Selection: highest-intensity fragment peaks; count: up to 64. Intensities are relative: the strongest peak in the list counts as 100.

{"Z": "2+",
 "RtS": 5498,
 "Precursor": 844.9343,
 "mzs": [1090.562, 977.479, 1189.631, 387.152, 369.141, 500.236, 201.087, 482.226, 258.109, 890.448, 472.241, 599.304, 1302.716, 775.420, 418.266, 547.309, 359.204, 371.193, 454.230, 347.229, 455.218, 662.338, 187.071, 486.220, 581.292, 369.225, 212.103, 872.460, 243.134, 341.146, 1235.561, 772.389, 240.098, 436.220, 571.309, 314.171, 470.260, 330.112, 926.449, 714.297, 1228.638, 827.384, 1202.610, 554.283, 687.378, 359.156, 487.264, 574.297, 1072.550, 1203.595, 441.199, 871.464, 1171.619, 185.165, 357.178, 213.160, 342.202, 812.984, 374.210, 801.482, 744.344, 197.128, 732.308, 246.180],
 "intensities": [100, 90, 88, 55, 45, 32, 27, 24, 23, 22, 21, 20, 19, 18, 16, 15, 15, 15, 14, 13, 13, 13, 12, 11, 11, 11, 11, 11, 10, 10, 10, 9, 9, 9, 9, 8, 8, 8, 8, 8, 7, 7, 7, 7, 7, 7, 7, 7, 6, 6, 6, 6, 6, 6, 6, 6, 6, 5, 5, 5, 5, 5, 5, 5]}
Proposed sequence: EGAEIVISDIDEATVK (firm)
Matched intensity: 75%; Organism: Mycobacterium tuberculosis; Measured neutral mass: 1687.854 Da
Fragment annotation: 1090.562 [y10], 977.479 [y9], 1189.631 [y11], 387.152 [b4], 369.141 [b4-H2O], 500.236 [b5], 201.087 [int AE], 482.226 [b5-H2O], 258.109 [b3], 890.448 [y8], 472.241 [a5], 599.304 [b6], 1302.716 [y12], 775.420 [y7], 418.266 [y4], 547.309 [y5], 371.193 [int GAEI], 347.229 [y3], 662.338 [y6], 187.071 [b2], 581.292 [b6-H2O], 243.134 [int EI], 240.098 [b3-H2O], 571.309 [a6], 314.171 [int AEI], 359.156 [a4], 1072.550 [y10-H2O], 1171.619 [y11-H2O], 185.165 [int IV-CO], 213.160 [int IV], 342.202 [int EIV], 246.180 [y2]

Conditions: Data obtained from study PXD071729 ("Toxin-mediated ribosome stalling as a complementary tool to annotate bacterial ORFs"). Biological source: Mycobacterium tuberculosis H37Rv. The proteins were cleaved with trypsin. Instrument used: Orbitrap Eclipse.